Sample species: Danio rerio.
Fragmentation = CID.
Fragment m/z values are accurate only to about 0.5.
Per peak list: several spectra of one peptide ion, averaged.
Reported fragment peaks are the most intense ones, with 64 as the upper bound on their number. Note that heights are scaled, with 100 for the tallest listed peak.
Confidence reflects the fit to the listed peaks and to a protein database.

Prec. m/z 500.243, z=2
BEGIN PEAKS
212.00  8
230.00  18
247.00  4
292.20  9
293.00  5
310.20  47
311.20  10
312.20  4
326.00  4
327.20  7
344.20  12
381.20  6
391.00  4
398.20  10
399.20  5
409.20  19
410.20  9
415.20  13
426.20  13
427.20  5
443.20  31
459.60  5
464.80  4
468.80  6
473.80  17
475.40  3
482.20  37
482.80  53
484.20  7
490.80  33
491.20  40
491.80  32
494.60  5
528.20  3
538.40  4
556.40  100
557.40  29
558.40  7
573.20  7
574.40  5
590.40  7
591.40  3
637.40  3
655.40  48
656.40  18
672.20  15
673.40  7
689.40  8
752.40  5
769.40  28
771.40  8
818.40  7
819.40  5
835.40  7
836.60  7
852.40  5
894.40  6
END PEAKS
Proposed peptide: DNDVFVYK
Confidence in the match: very high
PTMs: none | Theoretical neutral mass: 998.4709 Da | Stretches of unproven order: Y7-K8
Fragment matches:
212.00  b2-H2O
230.00  b2
292.20  y2-H2O
310.20  y2
327.20  b3-H2O
409.20  y3
426.20  b4-H2O
443.20  y7++
491.20  prec-H2O++
556.40  y4
557.40  y4 13C
573.20  b5-H2O
637.40  y5-H2O
655.40  y5
656.40  y5 13C
672.20  b6-H2O
752.40  y6-H2O
835.40  b7-H2O